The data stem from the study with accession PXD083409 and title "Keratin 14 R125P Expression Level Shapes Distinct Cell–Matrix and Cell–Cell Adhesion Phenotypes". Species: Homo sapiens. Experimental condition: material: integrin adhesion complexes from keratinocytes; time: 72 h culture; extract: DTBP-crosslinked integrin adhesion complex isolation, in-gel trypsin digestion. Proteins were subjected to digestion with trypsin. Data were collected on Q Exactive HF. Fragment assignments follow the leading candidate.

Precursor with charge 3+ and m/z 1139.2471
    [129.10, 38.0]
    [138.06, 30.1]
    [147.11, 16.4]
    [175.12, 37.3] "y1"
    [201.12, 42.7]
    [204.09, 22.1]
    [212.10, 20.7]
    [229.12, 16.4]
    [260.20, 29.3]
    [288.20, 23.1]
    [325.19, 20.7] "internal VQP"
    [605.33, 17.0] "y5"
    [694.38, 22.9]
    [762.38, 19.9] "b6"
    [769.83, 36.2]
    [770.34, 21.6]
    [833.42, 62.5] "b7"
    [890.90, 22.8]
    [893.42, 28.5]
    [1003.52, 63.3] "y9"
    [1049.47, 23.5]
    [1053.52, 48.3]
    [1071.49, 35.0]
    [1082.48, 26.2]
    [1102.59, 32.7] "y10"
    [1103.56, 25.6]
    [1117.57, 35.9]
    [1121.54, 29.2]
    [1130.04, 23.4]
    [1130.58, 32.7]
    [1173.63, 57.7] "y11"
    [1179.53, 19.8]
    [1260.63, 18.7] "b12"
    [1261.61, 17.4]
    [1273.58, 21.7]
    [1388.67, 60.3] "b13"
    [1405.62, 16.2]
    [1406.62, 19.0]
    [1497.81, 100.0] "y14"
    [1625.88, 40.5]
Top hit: ERESFLAPSSGVQPTLAM[Oxidation]PNIAVGQNVTVTER with an M+1 precursor - 70%
Measured neutral mass: 3414.719 Da (M+1 peak)